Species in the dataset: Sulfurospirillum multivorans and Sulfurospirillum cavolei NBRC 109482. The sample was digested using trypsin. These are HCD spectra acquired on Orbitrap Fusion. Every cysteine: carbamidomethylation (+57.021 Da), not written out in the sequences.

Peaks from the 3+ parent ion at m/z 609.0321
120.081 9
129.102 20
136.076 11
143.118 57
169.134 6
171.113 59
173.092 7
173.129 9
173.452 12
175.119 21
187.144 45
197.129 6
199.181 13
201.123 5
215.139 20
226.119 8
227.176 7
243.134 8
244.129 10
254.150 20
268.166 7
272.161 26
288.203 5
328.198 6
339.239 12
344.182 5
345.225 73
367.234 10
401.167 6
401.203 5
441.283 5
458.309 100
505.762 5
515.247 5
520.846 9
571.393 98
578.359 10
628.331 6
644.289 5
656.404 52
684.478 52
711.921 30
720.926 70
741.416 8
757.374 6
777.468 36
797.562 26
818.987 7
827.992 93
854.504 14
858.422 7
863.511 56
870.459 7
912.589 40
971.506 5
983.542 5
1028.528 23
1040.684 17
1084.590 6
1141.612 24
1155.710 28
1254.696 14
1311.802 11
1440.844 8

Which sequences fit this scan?
  VATIEGVDKDLLILGLR: 99%

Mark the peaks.
y4 (458.31); y5 (571.39); y15²⁺ (827.99); y3 (345.23); y13²⁺ (720.93); b2 (171.11); a2 (143.12); y16²⁺ (863.51); y12²⁺ (656.40); y6 (684.48); int(TI-CO) (187.14); y8 (912.59); y14²⁺ (777.47); y13-H2O²⁺ (711.92); y10 (1155.71); y7 (797.56); b3 (272.16); b11 (1141.61); b10 (1028.53); y1 (175.12); int(TI) (215.14); b3-H2O (254.15); y9 (1040.68); y16-H2O²⁺ (854.50); b12 (1254.70); int(LL-CO) (199.18); y12 (1311.80); int(DK) (244.13); b4-H2O (367.23); y10²⁺ (578.36); y9²⁺ (520.85); y13 (1440.84); int(IE) (243.13); int(LL) (227.18); y15-H2O²⁺ (818.99); int(AT) (173.09); int(TI-H2O) (197.13); int(EGVD) (401.17); y3-NH3 (328.20); int(TIEG) (401.20); b10-H2O²⁺ (505.76); y4-NH3 (441.28); y2 (288.20); int(TIE) (344.18)

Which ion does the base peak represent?
m/z 458.309: y4, the last 4 residues (LGLR), charge 1+.

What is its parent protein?
N-acetyltransferase (SMUL_1438, A0AA86ALK3, Sulfurospirillum multivorans), residues 147 to 163.

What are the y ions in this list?
y1, y2, y3, y4, y5, y6, y7, y8, y9, y10, y12, y13, y14, y15 and y16.